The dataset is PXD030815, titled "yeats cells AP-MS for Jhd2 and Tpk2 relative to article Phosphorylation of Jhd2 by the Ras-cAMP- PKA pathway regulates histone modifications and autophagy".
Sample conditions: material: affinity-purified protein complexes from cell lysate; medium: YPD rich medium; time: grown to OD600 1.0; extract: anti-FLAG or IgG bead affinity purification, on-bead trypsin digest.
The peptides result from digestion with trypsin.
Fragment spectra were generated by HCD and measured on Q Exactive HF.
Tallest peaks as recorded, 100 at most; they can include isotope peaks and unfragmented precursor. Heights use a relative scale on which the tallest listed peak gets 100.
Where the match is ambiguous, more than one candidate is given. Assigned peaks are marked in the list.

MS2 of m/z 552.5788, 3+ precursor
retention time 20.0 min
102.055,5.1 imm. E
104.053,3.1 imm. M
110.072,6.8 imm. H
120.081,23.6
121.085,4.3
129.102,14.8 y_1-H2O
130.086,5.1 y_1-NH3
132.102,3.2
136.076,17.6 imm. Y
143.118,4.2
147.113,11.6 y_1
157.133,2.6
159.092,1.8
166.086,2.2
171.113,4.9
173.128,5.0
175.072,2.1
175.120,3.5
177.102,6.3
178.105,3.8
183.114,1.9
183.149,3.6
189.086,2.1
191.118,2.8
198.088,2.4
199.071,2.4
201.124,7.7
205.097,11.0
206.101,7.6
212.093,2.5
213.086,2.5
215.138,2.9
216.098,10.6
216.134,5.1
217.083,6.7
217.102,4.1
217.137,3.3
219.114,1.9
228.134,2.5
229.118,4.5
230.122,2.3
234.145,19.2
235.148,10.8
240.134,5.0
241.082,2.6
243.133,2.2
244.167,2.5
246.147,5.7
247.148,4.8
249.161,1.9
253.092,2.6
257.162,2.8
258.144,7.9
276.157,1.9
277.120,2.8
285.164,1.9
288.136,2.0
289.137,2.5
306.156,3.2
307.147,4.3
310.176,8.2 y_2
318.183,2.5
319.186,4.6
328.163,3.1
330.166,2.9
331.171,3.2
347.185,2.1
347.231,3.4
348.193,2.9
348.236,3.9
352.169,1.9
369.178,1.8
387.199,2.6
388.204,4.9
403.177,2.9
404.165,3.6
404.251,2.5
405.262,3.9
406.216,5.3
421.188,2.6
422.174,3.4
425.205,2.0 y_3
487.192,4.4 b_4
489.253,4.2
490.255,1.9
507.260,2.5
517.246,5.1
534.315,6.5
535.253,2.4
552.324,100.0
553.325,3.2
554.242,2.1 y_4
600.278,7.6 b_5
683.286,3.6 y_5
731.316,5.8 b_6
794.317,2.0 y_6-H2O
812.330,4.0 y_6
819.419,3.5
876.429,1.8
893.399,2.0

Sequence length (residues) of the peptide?
13 amino acid residues.

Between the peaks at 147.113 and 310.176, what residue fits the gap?
The spacing of 163.063 matches tyrosine (Y), whose residue mass is 163.063.

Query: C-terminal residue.
Residue: lysine (K).

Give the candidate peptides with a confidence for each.
AYHDLMIEEEDYK (99%)

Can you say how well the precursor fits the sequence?
The deviation from the calculated m/z of 552.5801 is -2.4 ppm.